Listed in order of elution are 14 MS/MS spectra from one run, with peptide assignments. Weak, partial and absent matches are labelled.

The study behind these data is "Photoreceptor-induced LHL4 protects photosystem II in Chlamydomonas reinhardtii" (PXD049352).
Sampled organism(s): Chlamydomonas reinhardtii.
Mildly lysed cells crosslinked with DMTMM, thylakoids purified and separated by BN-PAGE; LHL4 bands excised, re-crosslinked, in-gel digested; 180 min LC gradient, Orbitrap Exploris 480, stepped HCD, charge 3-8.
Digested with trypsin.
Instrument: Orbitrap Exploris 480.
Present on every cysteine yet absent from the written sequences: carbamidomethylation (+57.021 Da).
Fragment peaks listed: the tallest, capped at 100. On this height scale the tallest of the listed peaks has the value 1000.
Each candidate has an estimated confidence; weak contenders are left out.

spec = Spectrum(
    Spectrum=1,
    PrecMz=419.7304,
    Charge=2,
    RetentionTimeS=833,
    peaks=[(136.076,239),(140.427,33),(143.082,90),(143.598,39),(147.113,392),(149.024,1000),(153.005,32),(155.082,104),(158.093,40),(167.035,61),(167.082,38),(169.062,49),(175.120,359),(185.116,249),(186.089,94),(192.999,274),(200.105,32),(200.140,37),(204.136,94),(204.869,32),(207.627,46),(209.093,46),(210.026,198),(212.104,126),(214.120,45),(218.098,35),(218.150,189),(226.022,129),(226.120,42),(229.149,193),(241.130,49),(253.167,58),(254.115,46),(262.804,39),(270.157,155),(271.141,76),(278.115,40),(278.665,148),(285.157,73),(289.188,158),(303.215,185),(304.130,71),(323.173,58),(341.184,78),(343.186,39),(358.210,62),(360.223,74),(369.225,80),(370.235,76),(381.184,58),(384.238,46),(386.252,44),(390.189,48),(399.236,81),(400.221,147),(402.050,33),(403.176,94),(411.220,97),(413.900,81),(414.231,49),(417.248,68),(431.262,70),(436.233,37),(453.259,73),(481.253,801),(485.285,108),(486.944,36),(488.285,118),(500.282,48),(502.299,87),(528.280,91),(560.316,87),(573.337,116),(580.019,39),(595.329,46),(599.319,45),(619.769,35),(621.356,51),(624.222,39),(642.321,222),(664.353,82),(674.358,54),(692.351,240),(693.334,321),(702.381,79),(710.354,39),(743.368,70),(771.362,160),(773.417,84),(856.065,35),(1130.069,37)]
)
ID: HQAAAAAAK
Est. probability: 95%
PTMs: none
Molecular formula: C35H59N13O11
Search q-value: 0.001
Peak labels: 147.113 y1; 200.140 y2-H2O; 218.150 y2; 289.188 y3; 360.223 y4; 390.189 b4-H2O; 411.220 parent-NH3(2+); 431.262 y5; 502.299 y6; 573.337 y7; 664.353 a8; 692.351 b8

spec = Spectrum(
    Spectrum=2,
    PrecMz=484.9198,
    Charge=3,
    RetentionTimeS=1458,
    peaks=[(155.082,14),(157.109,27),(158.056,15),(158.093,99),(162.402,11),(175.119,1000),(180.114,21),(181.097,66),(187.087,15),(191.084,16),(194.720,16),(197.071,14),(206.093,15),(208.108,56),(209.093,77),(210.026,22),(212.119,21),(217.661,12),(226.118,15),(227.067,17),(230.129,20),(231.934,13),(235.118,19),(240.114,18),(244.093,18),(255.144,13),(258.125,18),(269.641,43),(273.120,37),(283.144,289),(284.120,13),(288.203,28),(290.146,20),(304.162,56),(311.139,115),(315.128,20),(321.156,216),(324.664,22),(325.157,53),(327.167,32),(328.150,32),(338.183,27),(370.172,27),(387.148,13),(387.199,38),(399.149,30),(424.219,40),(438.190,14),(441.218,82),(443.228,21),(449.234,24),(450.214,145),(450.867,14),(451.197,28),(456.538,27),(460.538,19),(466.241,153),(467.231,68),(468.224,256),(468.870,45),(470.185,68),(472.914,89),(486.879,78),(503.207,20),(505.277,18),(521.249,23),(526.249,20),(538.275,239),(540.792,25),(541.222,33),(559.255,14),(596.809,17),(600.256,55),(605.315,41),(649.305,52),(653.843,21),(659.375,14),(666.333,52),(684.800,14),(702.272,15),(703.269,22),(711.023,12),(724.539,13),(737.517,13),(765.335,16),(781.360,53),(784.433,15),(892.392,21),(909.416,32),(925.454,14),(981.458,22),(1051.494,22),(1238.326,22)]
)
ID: not identified
Some peaks fit a peptide that may have been co-isolated: AWM[Oxidation]AAQDQPHER (3+, m/z 485.89): 175.119 y1; 258.125 b2; 304.162 y2; 441.218 y3; 538.275 y4; 666.333 y5; 781.360 y6; 909.416 y7; 1051.494 y9

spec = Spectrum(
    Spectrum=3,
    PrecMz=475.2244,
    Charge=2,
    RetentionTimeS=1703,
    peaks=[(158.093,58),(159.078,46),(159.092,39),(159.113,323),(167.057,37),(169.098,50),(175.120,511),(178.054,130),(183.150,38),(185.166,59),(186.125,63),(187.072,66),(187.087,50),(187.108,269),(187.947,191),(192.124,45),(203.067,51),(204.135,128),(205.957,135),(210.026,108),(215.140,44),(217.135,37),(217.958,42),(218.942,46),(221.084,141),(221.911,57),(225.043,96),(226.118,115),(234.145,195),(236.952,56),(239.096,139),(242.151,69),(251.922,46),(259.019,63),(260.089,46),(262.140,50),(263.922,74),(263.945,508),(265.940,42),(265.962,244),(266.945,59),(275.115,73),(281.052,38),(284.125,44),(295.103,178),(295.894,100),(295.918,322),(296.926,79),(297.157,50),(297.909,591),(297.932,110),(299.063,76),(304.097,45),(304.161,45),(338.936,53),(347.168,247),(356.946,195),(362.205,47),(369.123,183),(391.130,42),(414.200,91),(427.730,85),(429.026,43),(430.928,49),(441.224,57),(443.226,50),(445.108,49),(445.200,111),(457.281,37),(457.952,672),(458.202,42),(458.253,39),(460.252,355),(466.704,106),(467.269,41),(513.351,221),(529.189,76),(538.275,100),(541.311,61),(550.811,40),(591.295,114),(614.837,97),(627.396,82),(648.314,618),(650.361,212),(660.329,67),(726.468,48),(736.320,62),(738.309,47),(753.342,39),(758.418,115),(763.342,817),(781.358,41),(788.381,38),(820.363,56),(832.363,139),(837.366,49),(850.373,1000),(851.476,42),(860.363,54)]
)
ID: VSDGMIGDR
Est. probability: 99%
PTMs: none
Molecular formula: C37H64N12O15S
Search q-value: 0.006
Peak labels: 158.093 y1-NH3; 159.113 a2; 169.098 b2-H2O; 175.120 y1; 187.108 b2; 260.089 int SDG; 284.125 b3-H2O; 304.097 int DGM; 347.168 y3; 391.130 int SDGM; 443.226 y4-NH3; 460.252 y4; 591.295 y5; 648.314 y6; 763.342 y7; 832.363 y8-H2O; 850.373 y8

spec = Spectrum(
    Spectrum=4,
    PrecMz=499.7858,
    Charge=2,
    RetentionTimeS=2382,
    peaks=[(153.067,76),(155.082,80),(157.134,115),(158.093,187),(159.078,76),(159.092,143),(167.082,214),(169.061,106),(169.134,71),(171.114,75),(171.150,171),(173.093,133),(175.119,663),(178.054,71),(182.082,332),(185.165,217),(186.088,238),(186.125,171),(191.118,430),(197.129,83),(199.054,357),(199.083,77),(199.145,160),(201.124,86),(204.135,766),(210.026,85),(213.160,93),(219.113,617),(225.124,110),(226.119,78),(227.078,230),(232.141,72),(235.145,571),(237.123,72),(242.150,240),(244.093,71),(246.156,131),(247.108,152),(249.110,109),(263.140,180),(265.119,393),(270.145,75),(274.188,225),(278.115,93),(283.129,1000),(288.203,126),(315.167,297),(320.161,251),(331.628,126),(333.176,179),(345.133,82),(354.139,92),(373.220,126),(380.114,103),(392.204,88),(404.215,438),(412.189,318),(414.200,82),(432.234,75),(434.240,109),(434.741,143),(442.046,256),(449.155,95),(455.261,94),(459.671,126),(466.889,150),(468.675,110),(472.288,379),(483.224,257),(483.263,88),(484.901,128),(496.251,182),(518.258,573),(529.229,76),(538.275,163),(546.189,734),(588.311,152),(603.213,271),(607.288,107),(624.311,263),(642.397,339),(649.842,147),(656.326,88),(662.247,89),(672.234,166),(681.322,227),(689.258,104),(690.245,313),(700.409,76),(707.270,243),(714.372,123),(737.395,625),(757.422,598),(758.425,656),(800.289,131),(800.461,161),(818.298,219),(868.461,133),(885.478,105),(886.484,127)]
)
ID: IQDGLPVTR
Est. probability: 90%
PTMs: none
Molecular formula: C43H75N13O14
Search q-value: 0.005
Peak labels: 158.093 y1-NH3; 175.119 y1; 225.124 b2-NH3; 242.150 b2; 414.200 b4; 434.240 y8-H2O(2+); 455.261 y4-NH3; 472.288 y4; 642.397 y6; 757.422 y7; 868.461 y8-NH3; 885.478 y8

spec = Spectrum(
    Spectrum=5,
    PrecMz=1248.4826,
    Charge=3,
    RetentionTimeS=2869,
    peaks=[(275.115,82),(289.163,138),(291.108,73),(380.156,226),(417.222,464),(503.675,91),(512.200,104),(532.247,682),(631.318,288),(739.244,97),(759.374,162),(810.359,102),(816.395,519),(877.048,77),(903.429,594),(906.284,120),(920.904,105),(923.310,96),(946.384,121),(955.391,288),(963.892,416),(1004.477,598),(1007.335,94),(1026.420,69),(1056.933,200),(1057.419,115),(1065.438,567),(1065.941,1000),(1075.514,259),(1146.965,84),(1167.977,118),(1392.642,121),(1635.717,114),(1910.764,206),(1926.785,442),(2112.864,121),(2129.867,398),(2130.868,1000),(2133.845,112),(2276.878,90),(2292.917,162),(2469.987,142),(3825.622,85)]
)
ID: unidentified

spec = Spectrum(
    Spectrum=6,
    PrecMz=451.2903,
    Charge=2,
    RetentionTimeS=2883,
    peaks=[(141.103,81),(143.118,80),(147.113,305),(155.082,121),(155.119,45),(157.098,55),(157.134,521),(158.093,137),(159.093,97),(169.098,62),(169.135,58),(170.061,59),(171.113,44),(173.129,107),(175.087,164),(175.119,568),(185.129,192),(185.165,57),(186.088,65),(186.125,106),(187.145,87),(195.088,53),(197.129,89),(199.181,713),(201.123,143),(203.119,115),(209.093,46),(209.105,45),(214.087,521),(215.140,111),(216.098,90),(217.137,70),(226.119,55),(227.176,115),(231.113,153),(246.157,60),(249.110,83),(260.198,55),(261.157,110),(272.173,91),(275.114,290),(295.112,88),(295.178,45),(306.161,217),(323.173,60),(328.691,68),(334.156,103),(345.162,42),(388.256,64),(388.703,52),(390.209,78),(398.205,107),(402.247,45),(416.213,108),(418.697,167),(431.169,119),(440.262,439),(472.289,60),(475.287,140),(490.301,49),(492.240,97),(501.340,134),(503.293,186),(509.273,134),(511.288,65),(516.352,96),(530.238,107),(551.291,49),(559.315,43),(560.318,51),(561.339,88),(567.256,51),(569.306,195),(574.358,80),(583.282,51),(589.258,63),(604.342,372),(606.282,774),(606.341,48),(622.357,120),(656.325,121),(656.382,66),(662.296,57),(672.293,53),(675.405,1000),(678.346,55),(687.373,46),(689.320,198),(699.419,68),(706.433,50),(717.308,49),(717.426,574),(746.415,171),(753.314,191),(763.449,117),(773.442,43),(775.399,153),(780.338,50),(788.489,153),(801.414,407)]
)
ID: LITVNTIK
Est. probability: 85%
PTMs: none
Molecular formula: C41H76N10O12
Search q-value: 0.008
Peak labels: 147.113 y1; 199.181 a2; 227.176 b2; 260.198 y2; 475.287 y4; 574.358 y5; 675.405 y6; 788.489 y7

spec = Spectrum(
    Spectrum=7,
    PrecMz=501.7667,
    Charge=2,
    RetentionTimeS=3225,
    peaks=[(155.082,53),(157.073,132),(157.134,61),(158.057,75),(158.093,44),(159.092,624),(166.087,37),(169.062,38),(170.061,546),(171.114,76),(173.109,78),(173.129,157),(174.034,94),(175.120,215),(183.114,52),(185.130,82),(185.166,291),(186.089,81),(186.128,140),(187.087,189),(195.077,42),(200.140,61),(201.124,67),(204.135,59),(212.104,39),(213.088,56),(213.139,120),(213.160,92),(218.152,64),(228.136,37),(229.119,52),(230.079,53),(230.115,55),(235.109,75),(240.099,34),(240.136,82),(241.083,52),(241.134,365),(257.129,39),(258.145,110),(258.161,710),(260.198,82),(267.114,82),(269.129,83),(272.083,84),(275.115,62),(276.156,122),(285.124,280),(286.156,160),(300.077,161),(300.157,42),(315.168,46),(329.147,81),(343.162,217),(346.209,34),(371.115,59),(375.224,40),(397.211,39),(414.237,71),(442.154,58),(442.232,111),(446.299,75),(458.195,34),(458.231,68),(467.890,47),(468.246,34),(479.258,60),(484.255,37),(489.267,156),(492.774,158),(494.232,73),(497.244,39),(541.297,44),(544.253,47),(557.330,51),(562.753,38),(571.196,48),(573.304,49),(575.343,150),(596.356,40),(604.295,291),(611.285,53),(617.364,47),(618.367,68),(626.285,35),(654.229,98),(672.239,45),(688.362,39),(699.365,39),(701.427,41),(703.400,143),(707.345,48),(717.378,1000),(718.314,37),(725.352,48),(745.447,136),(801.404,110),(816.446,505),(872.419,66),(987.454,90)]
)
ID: WVIDNVEK
Est. probability: 98%
PTMs: none
Molecular formula: C46H71N11O14
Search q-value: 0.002
Peak labels: 159.092 immonium W; 258.145 y2-H2O; 258.161 a2; 276.156 y2; 286.156 b2; 329.147 int DNV; 343.162 int IDN; 375.224 y3; 442.232 int VIDN; 489.267 y4; 604.295 y5; 611.285 b5-NH3; 699.365 y6-H2O; 717.378 y6; 816.446 y7

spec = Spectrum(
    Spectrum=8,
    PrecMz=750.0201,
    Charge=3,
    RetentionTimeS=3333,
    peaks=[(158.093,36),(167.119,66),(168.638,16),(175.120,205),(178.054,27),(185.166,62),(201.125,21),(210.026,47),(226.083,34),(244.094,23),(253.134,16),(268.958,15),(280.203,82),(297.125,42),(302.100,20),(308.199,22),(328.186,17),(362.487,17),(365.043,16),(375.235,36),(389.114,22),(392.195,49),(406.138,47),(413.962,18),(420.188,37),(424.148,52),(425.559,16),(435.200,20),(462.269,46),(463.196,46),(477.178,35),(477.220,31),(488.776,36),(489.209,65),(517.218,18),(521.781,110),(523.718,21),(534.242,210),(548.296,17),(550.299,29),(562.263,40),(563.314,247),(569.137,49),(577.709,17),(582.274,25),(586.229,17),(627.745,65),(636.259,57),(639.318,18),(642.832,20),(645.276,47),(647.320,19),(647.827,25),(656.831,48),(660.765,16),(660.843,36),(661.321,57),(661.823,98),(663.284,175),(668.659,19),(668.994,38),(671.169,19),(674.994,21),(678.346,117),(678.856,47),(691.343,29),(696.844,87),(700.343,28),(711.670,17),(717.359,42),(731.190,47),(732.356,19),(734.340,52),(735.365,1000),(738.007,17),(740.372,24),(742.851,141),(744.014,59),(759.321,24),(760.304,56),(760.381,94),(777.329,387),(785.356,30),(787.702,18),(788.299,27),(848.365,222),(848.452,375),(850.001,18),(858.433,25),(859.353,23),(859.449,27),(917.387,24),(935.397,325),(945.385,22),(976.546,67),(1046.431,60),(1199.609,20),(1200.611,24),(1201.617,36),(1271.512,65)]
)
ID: unidentified

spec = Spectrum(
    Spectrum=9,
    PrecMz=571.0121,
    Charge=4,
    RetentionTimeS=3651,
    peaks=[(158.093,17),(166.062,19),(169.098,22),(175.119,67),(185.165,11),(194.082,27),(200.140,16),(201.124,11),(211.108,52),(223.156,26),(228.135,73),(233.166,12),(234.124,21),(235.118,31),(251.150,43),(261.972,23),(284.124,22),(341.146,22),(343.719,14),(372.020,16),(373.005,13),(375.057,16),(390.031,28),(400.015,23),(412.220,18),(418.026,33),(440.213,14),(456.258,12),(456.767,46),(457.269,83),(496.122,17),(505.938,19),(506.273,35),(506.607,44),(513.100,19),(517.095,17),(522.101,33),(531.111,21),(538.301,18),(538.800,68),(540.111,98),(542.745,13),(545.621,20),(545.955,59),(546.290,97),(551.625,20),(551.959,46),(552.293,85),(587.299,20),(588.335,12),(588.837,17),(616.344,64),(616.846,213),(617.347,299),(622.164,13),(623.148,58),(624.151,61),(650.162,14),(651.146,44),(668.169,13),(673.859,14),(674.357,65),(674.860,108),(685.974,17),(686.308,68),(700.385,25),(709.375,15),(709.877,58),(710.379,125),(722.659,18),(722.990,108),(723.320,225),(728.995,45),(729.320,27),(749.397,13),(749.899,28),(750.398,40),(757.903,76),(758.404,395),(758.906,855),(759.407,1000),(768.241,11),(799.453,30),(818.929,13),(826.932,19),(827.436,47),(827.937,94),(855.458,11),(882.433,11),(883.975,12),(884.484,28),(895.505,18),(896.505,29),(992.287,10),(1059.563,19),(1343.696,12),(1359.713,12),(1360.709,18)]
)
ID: no confident match

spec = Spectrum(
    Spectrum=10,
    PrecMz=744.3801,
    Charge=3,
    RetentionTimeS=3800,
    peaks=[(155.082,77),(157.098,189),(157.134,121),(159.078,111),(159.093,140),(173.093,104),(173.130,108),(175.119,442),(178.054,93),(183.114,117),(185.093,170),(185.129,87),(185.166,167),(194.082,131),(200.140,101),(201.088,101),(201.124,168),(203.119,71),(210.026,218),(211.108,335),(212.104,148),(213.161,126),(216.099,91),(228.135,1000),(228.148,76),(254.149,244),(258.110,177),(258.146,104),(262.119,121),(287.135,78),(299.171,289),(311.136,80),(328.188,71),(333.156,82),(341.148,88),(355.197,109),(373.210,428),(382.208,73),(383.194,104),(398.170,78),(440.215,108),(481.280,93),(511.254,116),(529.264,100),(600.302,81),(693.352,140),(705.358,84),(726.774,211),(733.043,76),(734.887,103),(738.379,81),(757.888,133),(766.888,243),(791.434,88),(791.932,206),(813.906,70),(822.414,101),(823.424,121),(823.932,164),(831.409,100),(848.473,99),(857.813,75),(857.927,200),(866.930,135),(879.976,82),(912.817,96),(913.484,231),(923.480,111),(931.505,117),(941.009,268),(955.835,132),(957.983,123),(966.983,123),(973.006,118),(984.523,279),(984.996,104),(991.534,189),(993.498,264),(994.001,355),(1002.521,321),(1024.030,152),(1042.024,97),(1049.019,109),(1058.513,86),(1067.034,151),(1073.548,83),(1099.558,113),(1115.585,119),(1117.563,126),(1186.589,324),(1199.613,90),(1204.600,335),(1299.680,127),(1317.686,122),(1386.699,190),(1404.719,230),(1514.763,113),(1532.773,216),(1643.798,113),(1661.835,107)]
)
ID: no reliable match

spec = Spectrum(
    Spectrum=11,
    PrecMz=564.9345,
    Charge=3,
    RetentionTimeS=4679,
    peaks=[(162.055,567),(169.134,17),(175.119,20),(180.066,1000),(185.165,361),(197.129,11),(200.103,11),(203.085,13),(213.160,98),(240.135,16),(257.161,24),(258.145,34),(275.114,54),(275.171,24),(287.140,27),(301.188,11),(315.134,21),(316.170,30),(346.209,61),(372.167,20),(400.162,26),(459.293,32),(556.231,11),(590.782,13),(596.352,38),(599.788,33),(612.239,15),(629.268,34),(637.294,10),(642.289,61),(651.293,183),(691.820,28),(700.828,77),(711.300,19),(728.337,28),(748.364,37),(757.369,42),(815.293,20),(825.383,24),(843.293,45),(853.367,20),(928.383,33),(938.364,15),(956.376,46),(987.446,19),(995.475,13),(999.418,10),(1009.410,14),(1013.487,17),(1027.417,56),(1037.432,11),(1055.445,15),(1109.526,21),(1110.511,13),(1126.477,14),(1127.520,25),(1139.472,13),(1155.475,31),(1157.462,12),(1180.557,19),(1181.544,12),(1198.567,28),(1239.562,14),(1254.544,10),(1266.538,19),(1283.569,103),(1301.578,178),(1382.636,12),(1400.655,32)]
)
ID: not identified

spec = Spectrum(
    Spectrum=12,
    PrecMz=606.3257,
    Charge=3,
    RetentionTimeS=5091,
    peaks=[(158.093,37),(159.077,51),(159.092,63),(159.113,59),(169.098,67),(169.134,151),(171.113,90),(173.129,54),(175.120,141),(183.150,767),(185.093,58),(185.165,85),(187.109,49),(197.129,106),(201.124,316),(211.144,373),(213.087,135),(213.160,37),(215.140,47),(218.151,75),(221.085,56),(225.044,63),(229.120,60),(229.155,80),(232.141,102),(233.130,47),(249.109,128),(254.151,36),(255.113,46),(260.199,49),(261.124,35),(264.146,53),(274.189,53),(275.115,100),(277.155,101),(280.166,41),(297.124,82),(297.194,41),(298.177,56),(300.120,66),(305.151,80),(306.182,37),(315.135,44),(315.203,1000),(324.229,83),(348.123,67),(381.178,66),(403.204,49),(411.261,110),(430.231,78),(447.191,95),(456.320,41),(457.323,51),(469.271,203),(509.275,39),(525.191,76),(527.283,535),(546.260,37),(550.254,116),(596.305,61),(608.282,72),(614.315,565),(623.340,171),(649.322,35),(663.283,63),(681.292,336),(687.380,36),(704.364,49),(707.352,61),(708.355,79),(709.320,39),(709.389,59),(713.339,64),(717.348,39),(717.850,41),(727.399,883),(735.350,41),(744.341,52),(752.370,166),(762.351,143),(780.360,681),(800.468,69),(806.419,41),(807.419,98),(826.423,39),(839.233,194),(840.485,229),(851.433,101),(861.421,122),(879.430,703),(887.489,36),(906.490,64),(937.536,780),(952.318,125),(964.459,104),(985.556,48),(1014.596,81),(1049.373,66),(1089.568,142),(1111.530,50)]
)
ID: no peptide assigned

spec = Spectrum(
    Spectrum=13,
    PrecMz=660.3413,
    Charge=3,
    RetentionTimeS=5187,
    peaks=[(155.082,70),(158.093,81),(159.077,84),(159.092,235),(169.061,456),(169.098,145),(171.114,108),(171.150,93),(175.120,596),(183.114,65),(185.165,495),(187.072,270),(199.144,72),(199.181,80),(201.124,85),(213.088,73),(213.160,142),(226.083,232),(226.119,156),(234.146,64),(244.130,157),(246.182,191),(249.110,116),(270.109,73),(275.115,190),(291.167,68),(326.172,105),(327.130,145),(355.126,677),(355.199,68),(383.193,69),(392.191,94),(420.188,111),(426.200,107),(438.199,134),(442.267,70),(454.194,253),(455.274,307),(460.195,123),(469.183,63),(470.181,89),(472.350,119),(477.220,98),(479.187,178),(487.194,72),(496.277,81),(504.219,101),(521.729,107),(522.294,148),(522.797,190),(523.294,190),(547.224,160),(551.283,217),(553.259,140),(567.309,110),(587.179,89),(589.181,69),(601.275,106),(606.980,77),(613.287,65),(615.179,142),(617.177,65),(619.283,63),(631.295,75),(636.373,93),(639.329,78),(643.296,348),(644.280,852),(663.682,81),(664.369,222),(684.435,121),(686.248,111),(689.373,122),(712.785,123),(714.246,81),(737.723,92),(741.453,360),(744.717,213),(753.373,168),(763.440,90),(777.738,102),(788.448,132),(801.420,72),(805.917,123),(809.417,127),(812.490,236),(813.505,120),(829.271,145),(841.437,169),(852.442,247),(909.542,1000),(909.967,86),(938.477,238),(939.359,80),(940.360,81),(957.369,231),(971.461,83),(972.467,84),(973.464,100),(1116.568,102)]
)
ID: none found

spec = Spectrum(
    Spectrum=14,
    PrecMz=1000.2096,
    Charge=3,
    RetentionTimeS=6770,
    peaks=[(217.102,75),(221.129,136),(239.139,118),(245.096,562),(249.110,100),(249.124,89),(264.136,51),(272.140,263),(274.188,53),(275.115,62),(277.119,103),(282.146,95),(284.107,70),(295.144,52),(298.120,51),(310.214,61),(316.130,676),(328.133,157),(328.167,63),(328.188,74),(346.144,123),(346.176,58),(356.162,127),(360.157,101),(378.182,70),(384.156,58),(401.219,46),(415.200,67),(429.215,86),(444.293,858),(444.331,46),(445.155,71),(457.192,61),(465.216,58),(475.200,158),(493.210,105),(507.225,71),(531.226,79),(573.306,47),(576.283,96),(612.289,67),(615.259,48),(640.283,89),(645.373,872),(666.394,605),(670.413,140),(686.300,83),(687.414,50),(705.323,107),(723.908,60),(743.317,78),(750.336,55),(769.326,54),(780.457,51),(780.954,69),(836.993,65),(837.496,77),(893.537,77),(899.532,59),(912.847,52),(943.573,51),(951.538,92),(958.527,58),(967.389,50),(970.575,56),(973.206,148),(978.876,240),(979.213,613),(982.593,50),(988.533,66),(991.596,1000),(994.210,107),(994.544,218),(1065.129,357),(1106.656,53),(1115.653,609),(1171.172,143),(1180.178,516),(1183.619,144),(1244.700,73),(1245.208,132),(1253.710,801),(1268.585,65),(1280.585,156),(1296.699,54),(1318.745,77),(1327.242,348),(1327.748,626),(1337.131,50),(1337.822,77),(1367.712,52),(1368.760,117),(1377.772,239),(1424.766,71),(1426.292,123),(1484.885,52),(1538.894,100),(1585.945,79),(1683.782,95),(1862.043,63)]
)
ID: no reliable match